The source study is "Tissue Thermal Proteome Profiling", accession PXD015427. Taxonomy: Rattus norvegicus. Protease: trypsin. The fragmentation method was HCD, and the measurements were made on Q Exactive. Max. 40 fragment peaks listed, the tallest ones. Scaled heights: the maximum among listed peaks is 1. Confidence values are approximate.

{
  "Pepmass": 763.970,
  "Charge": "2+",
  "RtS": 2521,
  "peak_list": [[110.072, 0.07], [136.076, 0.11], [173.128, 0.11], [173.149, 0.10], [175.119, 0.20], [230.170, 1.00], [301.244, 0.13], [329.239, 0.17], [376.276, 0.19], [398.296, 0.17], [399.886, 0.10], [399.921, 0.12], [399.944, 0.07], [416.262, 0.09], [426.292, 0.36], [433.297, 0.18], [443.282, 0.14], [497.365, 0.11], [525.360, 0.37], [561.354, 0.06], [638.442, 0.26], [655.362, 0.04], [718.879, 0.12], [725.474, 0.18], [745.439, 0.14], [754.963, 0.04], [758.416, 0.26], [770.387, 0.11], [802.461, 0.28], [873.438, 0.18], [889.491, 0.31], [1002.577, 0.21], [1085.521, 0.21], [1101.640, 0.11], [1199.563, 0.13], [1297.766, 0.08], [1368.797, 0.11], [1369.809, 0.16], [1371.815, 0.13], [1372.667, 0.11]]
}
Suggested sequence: (+229.16)-PVVLSGPSGAGK(+229.16) (very high)
PTMs: a TMT 6/10/11-plex tag on the N-terminus and a TMT 6/10/11-plex tag on K12; Backbone bonds with an ion: 8 of 11; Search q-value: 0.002
Matched peaks:
376.276,y_1
433.297,y_2
561.354,y_4
745.439,y_6
802.461,y_7
889.491,y_8
1002.577,y_9
1101.640,y_10
426.292,b_2
525.360,b_3
638.442,b_4
725.474,b_5
398.296,a_2
497.365,a_3
754.963,prec-18(2+)
230.170,cleaved tag